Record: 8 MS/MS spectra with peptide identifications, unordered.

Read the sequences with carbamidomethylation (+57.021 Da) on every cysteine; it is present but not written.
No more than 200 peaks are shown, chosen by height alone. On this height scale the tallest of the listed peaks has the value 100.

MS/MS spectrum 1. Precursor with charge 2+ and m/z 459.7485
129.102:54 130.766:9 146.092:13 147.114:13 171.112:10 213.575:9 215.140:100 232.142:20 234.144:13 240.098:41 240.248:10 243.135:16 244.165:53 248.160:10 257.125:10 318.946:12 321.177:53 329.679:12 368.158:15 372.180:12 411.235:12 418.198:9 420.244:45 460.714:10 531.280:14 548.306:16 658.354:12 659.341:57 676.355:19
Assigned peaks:
- y1, 147.114
- y2, 234.144
- y3, 321.177
- y4, 420.244
- y5, 548.306
- y6, 676.355
- b2, 243.135
- y1-H2O, 129.102
- y5-NH3, 531.280
- y6-H2O, 658.354
- y6-NH3, 659.341
- y6-H2O 2+, 329.679
- a2, 215.140
- int. QQ, 257.125
Potential peptides: {"LEQQVSSK": "99%"}
Chemical formula: C38H67N11O15; Bond coverage: 6 of 7

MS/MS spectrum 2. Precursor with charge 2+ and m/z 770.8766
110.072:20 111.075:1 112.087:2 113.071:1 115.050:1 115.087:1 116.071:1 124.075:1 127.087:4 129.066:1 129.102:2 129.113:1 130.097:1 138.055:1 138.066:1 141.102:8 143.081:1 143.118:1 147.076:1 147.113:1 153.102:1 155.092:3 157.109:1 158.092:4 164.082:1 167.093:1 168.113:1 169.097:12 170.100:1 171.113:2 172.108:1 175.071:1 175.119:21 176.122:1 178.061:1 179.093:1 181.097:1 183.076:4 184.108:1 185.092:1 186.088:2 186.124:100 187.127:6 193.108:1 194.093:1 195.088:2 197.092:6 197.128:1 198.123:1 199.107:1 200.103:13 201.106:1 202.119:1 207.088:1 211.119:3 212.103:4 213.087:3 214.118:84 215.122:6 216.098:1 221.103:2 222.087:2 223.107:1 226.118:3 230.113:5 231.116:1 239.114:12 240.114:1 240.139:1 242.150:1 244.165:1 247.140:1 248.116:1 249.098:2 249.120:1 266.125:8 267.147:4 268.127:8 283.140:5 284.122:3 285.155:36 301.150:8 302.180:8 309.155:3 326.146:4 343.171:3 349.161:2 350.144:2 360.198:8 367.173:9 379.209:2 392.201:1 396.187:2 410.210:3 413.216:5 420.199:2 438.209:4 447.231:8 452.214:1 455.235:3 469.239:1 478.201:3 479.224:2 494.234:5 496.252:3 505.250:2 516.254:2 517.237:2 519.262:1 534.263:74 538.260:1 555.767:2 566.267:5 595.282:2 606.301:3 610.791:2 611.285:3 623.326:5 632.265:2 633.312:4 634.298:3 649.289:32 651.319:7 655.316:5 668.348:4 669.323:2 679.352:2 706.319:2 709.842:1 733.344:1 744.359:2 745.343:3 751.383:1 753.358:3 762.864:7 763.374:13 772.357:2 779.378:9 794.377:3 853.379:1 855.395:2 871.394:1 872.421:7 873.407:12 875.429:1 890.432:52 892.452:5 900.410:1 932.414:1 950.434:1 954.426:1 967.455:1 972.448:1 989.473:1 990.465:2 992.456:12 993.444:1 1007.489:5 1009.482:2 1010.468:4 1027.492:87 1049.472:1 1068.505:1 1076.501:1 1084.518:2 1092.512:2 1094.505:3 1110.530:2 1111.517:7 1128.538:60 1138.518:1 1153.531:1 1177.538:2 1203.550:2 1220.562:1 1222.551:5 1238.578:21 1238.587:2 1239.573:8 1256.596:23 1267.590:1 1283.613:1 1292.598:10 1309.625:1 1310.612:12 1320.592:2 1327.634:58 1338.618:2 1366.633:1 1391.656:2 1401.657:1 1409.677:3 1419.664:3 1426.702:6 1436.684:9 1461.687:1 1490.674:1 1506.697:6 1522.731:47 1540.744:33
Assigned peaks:
- y1, 175.119
- y3, 360.198
- y4, 447.231
- y5, 534.263
- y6, 649.289
- y8, 890.432
- y9, 1027.492
- y10, 1128.538
- y11, 1256.596
- y12, 1327.634
- y13, 1426.702
- b2, 214.118
- b3, 285.155
- b4, 413.216
- b6, 651.319
- b7, 779.378
- b9, 1007.489
- b12, 1238.578
- b13, 1366.633
- y1-H2O, 157.109
- y1-NH3, 158.092
- y3-NH3, 343.171
- y5-H2O, 516.254
- y5-NH3, 517.237
- y6-NH3, 632.265
- y7-H2O, 744.359
- y7-NH3, 745.343
- y8-H2O, 872.421
- y8-NH3, 873.407
- y9-H2O, 1009.482
- y9-NH3, 1010.468
- y10-H2O, 1110.530
- y10-NH3, 1111.517
- y10-H2O 2+, 555.767
- y11-H2O, 1238.587
- y12-H2O, 1309.625
- y12-NH3, 1310.612
- y12-H2O 2+, 655.316
- y13-NH3, 1409.677
- b2-NH3, 197.092
- b3-H2O, 267.147
- b3-NH3, 268.127
- b4-NH3, 396.187
- b5-H2O, 496.252
- b6-H2O, 633.312
- b6-NH3, 634.298
- b8-NH3, 875.429
- b9-H2O, 989.473
- b9-NH3, 990.465
- b10-H2O, 1076.501
- b12-H2O, 1220.562
- b12-H2O 2+, 610.791
- a2, 186.124
- a6, 623.326
- a7, 751.383
- precursor, 1540.744
- int. VA-CO, 143.118
- int. SS-CO, 147.076
- int. VA, 171.113
- int. AQ-CO, 172.108
- int. SS, 175.071
- int. GQ, 186.088
- int. AQ, 200.103
- int. QT-CO, 202.119
- int. TH-CO, 211.119
- int. QT-H2O, 212.103
- int. TH-H2O, 221.103
- int. QT, 230.113
- int. TH, 239.114
- int. QI, 242.150
- int. HQ, 266.125
- int. AQT-H2O, 283.140
- int. AQT, 301.150
- int. QTH-H2O, 349.161
- int. QTH, 367.173
- int. HQI, 379.209
- int. AQTH, 438.209
- int. HQID, 494.234
- Imm-H, 110.072
- Imm-R-NH3, 112.087
- Imm-R, 129.113
- Imm-H M+1, 111.075
- y1 M+1, 176.122
- a2 M+1, 187.127
- int. AQ M+1, 201.106
- b2 M+1, 215.122
- int. QT M+1, 231.116
- b12 M+1, 1239.573
Potential peptides: {"NVAQTHQIDSSGQR": "99%"}
Chemical formula: C61H101N23O24; Bond coverage: 13 of 13; Species: Spodoptera frugiperda

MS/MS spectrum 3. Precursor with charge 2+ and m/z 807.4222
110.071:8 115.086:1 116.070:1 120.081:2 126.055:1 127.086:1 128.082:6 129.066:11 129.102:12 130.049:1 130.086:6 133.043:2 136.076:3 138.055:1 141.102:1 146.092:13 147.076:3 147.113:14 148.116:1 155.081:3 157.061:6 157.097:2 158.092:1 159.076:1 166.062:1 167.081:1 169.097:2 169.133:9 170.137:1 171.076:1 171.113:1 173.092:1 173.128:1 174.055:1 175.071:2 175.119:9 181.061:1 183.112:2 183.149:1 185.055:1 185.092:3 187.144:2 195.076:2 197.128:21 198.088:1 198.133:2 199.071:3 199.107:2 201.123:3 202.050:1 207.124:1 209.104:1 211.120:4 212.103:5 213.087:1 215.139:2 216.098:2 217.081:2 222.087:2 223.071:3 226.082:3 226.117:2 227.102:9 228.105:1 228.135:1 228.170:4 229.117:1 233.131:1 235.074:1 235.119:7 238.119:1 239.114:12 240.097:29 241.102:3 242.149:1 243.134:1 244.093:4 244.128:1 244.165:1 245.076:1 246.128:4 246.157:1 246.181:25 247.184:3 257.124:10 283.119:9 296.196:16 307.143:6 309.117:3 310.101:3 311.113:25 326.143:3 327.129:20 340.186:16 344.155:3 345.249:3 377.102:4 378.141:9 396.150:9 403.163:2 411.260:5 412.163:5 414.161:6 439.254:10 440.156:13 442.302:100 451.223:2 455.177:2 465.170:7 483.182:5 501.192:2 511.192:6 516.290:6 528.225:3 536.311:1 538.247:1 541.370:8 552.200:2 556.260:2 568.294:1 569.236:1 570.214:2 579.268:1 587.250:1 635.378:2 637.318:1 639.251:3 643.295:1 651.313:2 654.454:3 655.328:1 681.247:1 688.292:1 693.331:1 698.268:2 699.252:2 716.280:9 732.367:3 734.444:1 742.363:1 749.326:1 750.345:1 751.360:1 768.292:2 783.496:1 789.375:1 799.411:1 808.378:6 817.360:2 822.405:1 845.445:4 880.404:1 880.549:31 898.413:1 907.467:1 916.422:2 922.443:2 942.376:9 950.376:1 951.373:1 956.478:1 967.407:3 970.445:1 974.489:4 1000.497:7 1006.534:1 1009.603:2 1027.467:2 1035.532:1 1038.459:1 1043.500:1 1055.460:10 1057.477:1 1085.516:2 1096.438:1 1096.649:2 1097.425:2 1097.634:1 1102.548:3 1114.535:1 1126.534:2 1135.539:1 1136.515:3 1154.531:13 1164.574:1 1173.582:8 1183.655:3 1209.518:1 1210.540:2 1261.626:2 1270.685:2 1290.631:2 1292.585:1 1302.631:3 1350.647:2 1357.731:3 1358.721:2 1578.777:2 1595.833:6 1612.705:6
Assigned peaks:
- y1, 147.113
- y2, 246.181
- y3, 345.249
- y4, 442.302
- y5, 541.370
- y6, 654.454
- y7, 783.496
- y8, 880.549
- y11, 1183.655
- y12, 1270.685
- y13, 1357.731
- b2, 257.124
- b3, 344.155
- y1-H2O, 129.102
- y1-NH3, 130.086
- y2-H2O, 228.170
- b2-H2O, 239.114
- b2-NH3, 240.097
- b3-H2O, 326.143
- b3-NH3, 327.129
- b4-NH3, 414.161
- b5-NH3, 501.192
- b7-H2O, 716.280
- b9-H2O, 942.376
- b10-H2O, 1055.460
- b11-H2O, 1154.531
- b13-H2O, 1350.647
- int. SS-CO, 147.076
- int. SS-H2O, 157.061
- int. VP-CO, 169.133
- int. SS, 175.071
- int. VP, 197.128
- int. QS-H2O, 198.088
- int. SE-H2O, 199.071
- int. EP-CO, 199.107
- int. EL-CO, 215.139
- int. QS, 216.098
- int. SE, 217.081
- int. EP, 227.102
- int. EL, 243.134
- int. VPV, 296.196
- int. PEL, 340.186
- int. PELV, 439.254
- int. PELVP, 536.311
- int. PELVPV, 635.378
- y1 M+1, 148.116
- int. VP-CO M+1, 170.137
- int. VP M+1, 198.133
- int. EP M+1, 228.105
- b2-NH3 M+1, 241.102
- y2 M+1, 247.184
Potential peptides: {"QQSSSSEPELVPVVK": "99%"}
Chemical formula: C69H116N18O26; Bond coverage: 11 of 14

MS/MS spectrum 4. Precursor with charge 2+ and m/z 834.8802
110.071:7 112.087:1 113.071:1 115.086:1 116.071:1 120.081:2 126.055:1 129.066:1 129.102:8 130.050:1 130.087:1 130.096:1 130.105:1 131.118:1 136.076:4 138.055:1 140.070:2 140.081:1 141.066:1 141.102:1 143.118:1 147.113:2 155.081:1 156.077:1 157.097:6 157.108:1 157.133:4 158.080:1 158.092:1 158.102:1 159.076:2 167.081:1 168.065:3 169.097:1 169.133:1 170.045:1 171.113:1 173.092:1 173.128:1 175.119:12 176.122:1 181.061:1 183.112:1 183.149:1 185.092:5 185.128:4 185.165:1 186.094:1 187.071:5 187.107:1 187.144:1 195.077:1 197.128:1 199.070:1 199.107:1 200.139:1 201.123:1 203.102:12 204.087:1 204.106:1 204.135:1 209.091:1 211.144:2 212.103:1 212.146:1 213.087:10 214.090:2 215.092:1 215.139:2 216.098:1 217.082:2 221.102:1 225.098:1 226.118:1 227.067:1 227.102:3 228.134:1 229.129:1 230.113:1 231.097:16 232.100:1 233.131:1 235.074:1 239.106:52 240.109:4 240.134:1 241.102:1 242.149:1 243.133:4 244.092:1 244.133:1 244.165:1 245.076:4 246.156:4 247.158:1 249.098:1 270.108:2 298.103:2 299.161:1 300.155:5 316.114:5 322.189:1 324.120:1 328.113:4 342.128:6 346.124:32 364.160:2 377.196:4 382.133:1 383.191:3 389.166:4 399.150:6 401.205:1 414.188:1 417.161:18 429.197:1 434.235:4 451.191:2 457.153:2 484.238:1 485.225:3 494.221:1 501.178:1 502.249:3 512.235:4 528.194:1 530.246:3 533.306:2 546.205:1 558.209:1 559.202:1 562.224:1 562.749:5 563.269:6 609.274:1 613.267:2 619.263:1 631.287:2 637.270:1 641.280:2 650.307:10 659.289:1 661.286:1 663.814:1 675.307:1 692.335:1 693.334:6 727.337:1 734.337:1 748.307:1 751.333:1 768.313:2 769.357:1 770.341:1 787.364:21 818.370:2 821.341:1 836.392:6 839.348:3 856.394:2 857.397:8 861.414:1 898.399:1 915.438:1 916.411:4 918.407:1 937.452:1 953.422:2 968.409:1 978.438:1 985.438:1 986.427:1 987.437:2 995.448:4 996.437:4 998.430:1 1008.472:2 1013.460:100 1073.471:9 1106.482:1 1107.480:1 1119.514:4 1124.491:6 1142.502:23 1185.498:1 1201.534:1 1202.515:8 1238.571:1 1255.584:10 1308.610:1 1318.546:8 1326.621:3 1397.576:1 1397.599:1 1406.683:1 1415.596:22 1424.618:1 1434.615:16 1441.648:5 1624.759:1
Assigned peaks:
- y1, 175.119
- y2, 246.156
- y4, 434.235
- y5, 533.306
- y6, 693.334
- y7, 856.394
- y8, 985.438
- b2, 157.097
- y1-H2O, 157.108
- y1-NH3, 158.092
- y2-NH3, 229.129
- y8-NH3, 968.409
- a2, 129.102
- Imm-R-NH3, 112.087
- Imm-Y, 136.076
- y1 M+1, 176.122
- y2 M+1, 247.158
Potential peptides: {"GVVPDESEYCVSTAR": "90%"}
Chemical formula: C69H109N19O27S; Bond coverage: 8 of 14

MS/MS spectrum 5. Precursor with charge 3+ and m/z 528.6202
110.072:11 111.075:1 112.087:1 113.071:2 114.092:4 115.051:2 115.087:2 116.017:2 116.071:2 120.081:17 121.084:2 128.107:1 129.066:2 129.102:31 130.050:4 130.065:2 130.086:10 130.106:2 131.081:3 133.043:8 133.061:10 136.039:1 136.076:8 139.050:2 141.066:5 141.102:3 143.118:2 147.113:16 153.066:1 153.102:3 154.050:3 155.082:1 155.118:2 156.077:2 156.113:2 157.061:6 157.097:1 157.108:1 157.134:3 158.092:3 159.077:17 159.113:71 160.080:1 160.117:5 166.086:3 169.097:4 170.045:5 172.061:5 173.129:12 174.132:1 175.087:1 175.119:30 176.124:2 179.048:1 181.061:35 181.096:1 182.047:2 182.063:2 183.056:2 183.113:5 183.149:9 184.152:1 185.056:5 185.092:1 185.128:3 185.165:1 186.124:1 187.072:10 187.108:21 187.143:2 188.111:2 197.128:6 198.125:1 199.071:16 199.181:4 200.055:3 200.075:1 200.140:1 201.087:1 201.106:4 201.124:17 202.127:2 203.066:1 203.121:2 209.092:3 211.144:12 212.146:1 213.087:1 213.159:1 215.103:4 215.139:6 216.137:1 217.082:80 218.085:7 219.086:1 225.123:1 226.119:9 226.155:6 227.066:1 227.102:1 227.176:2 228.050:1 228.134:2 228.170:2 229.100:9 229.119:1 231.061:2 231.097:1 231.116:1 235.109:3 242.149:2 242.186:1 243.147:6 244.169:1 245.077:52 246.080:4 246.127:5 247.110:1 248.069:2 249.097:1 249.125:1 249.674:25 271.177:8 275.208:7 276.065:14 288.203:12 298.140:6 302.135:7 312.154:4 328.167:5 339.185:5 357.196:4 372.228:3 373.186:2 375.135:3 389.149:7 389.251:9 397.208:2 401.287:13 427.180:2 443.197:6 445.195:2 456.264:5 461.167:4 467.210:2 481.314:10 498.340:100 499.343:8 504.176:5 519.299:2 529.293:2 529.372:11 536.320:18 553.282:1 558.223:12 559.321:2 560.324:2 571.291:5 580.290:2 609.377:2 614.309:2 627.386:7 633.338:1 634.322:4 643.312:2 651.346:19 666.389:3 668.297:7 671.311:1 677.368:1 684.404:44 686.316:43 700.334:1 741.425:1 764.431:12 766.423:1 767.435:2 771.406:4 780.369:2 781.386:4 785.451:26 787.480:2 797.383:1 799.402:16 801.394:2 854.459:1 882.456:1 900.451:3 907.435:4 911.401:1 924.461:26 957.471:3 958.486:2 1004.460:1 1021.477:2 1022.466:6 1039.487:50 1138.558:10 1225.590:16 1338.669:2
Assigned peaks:
- y1, 175.119
- y2, 288.203
- y3, 401.287
- y4, 498.340
- y4 2+, 249.674
- y5, 627.386
- y6, 684.404
- y7, 785.451
- b2, 226.155
- b3, 357.196
- b4, 456.264
- b5, 571.291
- b6, 686.316
- b7, 799.402
- b8, 900.451
- b9, 957.471
- y1-H2O, 157.108
- y1-NH3, 158.092
- y2-NH3, 271.177
- y4-NH3, 481.314
- y5-H2O, 609.377
- y6-H2O, 666.389
- y7-H2O, 767.435
- b3-H2O, 339.185
- b5-H2O, 553.282
- b7-H2O, 781.386
- a7, 771.406
- int. PMV, 328.167
- int. GEPL, 397.208
- int. PMVD, 443.197
- int. DDIT, 445.195
- int. MVDD, 461.167
- int. PMVDD, 558.223
- int. PMVDDI, 671.311
- Imm-R-NH3, 112.087
- y1 M+1, 176.124
- y4 M+1, 499.343
Potential peptides: {"KPMVDDITGEPLIR": "99%"}
Chemical formula: C69H118N18O22S; Bond coverage: 12 of 13; Species: Spodoptera frugiperda

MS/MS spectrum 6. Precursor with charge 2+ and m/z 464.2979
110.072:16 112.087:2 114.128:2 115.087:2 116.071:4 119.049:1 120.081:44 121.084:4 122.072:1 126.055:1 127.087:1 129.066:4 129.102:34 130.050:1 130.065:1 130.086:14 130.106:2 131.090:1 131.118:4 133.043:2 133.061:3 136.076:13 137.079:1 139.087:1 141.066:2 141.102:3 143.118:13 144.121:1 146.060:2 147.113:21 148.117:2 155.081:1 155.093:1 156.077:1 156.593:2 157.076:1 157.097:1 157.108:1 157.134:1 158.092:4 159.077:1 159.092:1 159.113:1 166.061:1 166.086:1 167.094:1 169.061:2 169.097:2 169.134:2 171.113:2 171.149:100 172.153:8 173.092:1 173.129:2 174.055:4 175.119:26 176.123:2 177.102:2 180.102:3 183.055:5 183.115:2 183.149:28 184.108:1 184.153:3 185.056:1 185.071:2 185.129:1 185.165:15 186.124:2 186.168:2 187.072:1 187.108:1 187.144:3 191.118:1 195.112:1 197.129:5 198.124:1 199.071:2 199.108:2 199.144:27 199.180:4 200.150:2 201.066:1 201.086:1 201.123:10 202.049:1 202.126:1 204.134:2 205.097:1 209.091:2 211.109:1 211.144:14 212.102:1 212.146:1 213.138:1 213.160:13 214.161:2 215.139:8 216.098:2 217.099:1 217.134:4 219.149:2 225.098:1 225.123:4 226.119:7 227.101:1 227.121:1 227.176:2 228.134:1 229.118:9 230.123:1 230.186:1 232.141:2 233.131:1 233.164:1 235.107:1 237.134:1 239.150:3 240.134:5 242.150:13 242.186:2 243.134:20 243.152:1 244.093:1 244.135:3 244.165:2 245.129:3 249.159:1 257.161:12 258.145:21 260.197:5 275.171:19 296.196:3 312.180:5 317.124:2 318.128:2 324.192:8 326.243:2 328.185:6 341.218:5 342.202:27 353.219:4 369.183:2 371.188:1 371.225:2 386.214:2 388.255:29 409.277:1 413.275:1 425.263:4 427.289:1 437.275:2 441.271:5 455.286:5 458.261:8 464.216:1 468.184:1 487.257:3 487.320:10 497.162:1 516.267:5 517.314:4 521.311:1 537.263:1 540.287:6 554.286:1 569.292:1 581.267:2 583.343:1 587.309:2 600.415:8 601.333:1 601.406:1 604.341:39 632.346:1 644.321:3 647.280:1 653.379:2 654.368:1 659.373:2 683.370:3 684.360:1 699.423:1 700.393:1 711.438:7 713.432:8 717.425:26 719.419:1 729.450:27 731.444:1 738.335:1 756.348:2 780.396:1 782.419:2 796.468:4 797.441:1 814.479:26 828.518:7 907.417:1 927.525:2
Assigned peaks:
- y1, 147.113
- y2, 275.171
- y3, 388.255
- y4, 487.320
- y4 2+, 244.165
- y6, 729.450
- y7, 828.518
- b2, 199.144
- b3, 328.185
- b4, 441.271
- y1-H2O, 129.102
- y1-NH3, 130.086
- y2-H2O, 257.161
- y2-NH3, 258.145
- y3-NH3, 371.225
- y6-H2O, 711.438
- a2, 171.149
- a4, 413.275
- int. VEL-H2O, 324.192
- int. LVL, 326.243
- int. VLQ, 341.218
- int. VEL, 342.202
- int. ELVL, 455.286
- y1-NH3 M+1, 131.090
- y1 M+1, 148.117
- a2 M+1, 172.153
- b2 M+1, 200.150
Potential peptides: {"VVELVLQK": "99%"}
Chemical formula: C43H78N10O12; Bond coverage: 7 of 7

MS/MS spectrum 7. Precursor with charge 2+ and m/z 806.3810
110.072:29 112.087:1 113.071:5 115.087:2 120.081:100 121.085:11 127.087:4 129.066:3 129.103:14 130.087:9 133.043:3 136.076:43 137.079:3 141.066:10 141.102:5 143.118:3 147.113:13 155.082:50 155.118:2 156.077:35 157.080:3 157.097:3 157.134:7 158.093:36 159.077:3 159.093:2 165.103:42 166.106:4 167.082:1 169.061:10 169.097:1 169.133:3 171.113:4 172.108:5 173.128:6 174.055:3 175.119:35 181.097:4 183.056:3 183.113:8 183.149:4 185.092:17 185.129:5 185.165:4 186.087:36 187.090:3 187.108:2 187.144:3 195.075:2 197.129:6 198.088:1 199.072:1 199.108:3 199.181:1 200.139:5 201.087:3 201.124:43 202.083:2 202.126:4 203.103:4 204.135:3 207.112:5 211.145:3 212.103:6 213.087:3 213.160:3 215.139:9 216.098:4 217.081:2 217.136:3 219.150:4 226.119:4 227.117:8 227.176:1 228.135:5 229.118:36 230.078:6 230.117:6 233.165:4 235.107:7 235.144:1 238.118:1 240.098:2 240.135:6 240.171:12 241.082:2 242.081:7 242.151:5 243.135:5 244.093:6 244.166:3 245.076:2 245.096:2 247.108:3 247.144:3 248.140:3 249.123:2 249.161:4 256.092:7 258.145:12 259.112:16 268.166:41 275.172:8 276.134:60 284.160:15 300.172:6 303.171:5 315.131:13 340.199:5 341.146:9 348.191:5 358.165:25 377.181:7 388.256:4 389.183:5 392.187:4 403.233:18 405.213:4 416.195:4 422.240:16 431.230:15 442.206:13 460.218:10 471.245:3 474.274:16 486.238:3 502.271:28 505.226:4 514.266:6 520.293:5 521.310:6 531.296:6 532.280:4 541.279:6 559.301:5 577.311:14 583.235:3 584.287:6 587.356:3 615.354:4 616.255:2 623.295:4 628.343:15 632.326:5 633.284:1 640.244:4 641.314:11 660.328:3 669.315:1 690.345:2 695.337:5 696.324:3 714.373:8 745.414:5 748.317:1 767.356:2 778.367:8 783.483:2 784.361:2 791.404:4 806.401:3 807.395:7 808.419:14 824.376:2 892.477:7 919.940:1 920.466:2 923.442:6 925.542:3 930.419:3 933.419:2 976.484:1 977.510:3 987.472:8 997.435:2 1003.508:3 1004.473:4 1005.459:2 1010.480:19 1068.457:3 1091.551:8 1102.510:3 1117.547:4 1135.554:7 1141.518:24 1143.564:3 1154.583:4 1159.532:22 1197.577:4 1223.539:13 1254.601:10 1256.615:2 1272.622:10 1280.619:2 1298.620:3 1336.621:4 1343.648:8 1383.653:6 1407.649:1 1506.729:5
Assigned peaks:
- y1, 175.119
- y3, 403.233
- y5, 695.337
- y6, 808.419
- y7, 923.442
- y8, 1010.480
- y9, 1141.518
- y10, 1254.601
- y11, 1383.653
- b2, 229.118
- b3, 358.165
- b4, 471.245
- y1-NH3, 158.093
- y4-H2O, 514.266
- a2, 201.124
- Imm-R-NH3, 112.087
- Imm-Y, 136.076
- Imm-Y M+1, 137.079
- a2 M+1, 202.126
Potential peptides: {"VEEIMSDLYEIDR": "99%"}
Chemical formula: C69H110N16O26S; Bond coverage: 9 of 12

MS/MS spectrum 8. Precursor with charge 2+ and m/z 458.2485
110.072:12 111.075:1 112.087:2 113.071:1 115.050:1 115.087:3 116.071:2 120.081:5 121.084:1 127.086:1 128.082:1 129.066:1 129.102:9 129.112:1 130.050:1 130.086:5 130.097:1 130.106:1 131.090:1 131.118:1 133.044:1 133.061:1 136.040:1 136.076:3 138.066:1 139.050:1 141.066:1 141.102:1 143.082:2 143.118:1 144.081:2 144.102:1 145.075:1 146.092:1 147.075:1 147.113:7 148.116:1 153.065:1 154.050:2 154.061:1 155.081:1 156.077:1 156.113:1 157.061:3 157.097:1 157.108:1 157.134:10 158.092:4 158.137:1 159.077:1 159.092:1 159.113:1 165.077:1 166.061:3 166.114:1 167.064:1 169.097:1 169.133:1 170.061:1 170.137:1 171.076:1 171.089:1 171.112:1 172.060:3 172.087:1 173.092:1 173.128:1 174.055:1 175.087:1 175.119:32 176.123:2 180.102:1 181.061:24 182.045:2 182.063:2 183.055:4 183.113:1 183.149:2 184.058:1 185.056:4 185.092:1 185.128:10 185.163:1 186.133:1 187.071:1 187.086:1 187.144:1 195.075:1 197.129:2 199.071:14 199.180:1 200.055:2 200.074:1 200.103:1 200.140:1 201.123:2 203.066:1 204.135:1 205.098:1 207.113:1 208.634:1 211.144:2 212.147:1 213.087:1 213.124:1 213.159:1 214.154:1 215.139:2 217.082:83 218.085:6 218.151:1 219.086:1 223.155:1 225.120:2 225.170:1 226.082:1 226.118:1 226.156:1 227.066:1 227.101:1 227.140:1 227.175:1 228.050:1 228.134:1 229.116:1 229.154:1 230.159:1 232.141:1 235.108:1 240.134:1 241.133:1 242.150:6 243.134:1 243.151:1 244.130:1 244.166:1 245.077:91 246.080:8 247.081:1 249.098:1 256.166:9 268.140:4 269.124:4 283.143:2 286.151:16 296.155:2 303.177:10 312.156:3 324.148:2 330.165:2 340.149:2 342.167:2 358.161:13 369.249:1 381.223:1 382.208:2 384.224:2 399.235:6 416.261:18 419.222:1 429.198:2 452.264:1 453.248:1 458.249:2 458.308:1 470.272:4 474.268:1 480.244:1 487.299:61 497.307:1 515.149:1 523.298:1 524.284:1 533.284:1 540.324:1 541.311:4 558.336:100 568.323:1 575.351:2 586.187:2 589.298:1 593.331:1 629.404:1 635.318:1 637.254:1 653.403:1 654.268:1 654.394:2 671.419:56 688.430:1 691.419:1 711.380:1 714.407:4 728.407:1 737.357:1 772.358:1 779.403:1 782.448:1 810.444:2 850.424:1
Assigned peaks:
- y1, 175.119
- y2, 303.177
- y3, 416.261
- y4, 487.299
- y5, 558.336
- y6, 671.419
- b2, 245.077
- b3, 358.161
- b4, 429.198
- y1-H2O, 157.108
- y1-NH3, 158.092
- y2-NH3, 286.151
- y3-NH3, 399.235
- y4-NH3, 470.272
- y5-NH3, 541.311
- y6-NH3, 654.394
- y7-H2O, 782.448
- b2-H2O, 227.066
- b3-H2O, 340.149
- a2, 217.082
- a3, 330.165
- precursor 2+, 458.249
- int. AA-CO, 115.087
- int. AA, 143.082
- int. LA-CO, 157.134
- int. LA, 185.128
- int. LQ-CO, 214.154
- int. EL-CO, 215.139
- int. LQ, 242.150
- int. EL, 243.134
- int. LAA, 256.166
- int. LAAL, 369.249
- int. AALQ, 384.224
- Imm-R-NH3, 112.087
- Imm-R, 129.112
- int. LA-CO M+1, 158.137
- y1 M+1, 176.123
- int. LA M+1, 186.133
- a2 M+1, 218.085
- a2 M+2, 219.086
- int. LQ M+1, 243.151
- b2 M+1, 246.080
- b2 M+2, 247.081
Potential peptides: {"DELAALQR": "99%"}
Chemical formula: C38H66N12O14; Bond coverage: 6 of 7

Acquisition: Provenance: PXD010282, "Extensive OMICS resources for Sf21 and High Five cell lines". Species in the dataset: Spodoptera frugiperda and Trichoplusia ni. Digestion: trypsin. Fragments with a clear isotope pattern were recalculated as singly charged ions.